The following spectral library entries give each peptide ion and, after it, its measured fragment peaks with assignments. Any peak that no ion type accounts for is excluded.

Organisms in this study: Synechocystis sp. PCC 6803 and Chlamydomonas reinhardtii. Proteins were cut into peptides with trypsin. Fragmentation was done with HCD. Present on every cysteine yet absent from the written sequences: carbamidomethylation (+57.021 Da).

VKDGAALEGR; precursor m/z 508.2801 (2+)
228.171,91 b2+;
232.140,105 y2+;
244.092,27 int DGA;
244.130,29 int KD;
343.196,47 b3+;
450.234,30 y9-NH3++;
458.746,217 y9++;
474.267,27 y4+;
545.302,89 y5+;
616.340,39 y6+;
673.360,327 y7+;
771.366,34 y8-NH3+;
788.387,999 y8+;
916.477,41 y9+
Posterior probability: 99%